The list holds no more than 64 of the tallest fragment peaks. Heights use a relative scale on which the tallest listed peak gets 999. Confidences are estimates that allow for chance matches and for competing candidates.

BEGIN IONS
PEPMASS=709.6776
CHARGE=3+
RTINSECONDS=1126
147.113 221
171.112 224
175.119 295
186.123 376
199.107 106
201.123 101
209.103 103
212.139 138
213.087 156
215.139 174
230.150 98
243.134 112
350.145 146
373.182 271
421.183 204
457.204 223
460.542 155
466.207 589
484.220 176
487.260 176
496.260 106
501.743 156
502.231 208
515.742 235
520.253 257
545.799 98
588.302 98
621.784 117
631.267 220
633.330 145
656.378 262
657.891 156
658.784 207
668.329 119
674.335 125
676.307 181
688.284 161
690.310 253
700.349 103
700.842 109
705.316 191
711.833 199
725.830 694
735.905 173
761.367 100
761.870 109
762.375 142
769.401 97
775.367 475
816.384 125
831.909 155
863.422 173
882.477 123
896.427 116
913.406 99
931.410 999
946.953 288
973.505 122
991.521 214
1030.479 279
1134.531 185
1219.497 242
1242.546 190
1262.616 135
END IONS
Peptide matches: no confident match
Precursor neutral mass: 2126.011 Da

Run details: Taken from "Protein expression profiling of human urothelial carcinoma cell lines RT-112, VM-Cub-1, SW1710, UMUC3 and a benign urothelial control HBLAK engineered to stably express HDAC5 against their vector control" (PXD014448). In terms of species, the sample is from Homo sapiens. Conditions of this sample: strain: RT-112; material: cultured cells; genotype: HDAC5 overexpression (lentiviral); health: urothelial carcinoma; medium: DMEM GlutaMAX with 10% fetal calf serum. The protease here was trypsin. Fragment spectra were generated by HCD and measured on Q Exactive.